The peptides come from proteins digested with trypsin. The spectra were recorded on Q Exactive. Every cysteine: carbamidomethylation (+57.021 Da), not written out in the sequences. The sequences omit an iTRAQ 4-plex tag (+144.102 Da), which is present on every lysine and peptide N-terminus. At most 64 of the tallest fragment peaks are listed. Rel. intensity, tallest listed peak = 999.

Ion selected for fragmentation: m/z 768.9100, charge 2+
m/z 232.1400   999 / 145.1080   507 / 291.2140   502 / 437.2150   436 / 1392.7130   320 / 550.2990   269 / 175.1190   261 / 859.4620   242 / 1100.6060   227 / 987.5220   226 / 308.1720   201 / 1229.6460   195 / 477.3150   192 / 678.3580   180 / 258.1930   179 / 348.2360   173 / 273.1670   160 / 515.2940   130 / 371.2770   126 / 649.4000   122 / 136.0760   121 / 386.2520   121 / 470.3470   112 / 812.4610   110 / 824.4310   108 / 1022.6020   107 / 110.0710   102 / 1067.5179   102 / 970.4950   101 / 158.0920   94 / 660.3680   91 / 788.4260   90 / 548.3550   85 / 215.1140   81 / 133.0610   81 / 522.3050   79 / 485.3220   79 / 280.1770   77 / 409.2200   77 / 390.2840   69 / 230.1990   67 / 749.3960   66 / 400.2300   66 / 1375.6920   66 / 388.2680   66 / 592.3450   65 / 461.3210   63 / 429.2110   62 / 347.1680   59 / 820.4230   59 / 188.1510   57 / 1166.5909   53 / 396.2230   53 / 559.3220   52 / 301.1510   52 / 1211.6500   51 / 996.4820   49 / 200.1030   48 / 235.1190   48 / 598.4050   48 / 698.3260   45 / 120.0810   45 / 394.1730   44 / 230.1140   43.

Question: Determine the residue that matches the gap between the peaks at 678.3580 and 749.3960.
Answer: Delta = 71.0380; match: alanine (A) (residue mass 71.0371).

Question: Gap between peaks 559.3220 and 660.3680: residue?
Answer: The two peaks differ by 101.0460; this matches threonine (T), residue mass 101.0477.

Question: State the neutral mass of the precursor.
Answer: Result 1535.805 Da; calc: (m/z − 1.00728) × 2.

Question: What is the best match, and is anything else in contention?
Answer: YEIQAQTLVDGR [0.99]

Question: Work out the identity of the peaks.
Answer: 175.12 -> y1, 232.14 -> y2, 347.17 -> y3, 559.32 -> y5, 660.37 -> y6, 788.43 -> y7, 859.46 -> y8, 987.52 -> y9, 1100.61 -> y10, 1229.65 -> y11, 308.17 -> b1, 437.22 -> b2, 550.30 -> b3, 678.36 -> b4, 749.40 -> b5, 158.09 -> y1-NH3, 215.11 -> y2-NH3, 429.21 -> y4-NH3, 970.50 -> y9-NH3, 280.18 -> a1, 409.22 -> a2, 522.31 -> a3, 200.10 -> internal-QA, 230.11 -> internal-QT, 301.15 -> internal-AQT, 136.08 -> imm. Y, 145.11 -> whole tag

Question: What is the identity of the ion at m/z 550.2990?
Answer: The peak at m/z 550.2990 belongs to b3, i.e. the first 3 residues (YEI), charge 1+.